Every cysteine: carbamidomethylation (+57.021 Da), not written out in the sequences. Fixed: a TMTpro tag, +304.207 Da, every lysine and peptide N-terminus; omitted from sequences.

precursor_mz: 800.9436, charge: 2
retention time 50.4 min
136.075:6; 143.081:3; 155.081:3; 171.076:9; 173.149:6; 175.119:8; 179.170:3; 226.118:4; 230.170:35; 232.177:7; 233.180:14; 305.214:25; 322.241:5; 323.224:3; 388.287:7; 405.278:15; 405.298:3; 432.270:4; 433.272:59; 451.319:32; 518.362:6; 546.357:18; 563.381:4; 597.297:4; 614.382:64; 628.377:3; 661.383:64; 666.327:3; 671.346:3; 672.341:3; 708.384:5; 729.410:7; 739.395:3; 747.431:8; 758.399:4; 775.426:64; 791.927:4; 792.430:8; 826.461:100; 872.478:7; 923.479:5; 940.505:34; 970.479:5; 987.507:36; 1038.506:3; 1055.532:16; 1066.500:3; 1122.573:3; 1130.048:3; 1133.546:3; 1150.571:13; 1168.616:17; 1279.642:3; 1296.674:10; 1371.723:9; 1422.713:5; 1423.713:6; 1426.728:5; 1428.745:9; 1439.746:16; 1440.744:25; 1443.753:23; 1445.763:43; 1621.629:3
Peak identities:
- 451.32: y1
- 614.38: y2
- 729.41: y3
- 826.46: y4
- 940.51: y5
- 1055.53: y6
- 1168.62: y7
- 433.27: b1
- 546.36: b2
- 661.38: b3
- 775.43: b4
- 872.48: b5
- 987.51: b6
- 1150.57: b7
- 923.48: y5-NH3
- 1038.51: y6-NH3
- 758.40: b4-NH3
- 970.48: b6-NH3
- 1133.55: b7-NH3
- 405.28: a1
- 518.36: a2
- 747.43: a4
- 1122.57: a7
- 792.43: precursor-NH3 2+
- 136.08: imm Y
- 305.21: tag ion
Call: QIDNPDYK (very high)
Calculated mass: 1599.8754 Da | Matched intensity: 67% | Bond coverage: 7 of 7 | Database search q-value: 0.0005

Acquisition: The sample material stems from Homo sapiens. The proteins were cleaved with trypsin. Instrument: Orbitrap Exploris 480; fragmentation: HCD.